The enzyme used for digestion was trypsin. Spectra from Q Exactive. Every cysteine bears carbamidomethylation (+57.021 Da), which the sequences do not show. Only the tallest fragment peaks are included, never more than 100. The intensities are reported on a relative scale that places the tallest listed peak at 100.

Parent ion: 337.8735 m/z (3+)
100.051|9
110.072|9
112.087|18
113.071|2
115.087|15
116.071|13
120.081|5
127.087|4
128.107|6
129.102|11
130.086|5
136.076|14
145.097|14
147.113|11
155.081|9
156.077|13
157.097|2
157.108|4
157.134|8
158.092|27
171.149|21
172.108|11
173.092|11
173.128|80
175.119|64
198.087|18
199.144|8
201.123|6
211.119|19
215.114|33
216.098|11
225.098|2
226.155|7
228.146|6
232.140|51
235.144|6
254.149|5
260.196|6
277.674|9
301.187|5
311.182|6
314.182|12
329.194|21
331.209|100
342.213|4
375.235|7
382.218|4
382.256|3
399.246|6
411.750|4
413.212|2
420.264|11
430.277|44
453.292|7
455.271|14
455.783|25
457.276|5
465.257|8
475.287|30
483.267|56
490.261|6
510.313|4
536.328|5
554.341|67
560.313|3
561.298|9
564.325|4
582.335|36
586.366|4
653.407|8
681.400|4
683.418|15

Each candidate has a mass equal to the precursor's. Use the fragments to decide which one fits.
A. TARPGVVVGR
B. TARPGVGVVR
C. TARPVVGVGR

Choice A, TARPGVVVGR. Looking at matched b and y ions, we get 14 for A, 11 for B and 11 for C.

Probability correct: 99%
Fragment ions: 175.12 is y1, 232.14 is y2, 331.21 is y3, 430.28 is y4, 586.37 is y6, 683.42 is y7, 342.21 is y7++, 420.26 is y8++, 455.78 is y9++, 173.09 is b2, 329.19 is b3, 483.27 is b5, 582.34 is b6, 681.40 is b7, 157.11 is y1-H2O, 158.09 is y1-NH3, 215.11 is y2-NH3, 314.18 is y3-NH3, 411.75 is y8-NH3++, 155.08 is b2-H2O, 311.18 is b3-H2O, 465.26 is b5-H2O, 564.33 is b6-H2O, 145.10 is a2, 455.27 is a5, 554.34 is a6, 653.41 is a7, 129.10 is internal GV-CO, 157.10 is internal GV, 171.15 is internal VV-CO, 199.14 is internal VV, 228.15 is internal AR, 254.15 is internal PGV, 382.22 is internal ARPG, 112.09 is imm R-NH3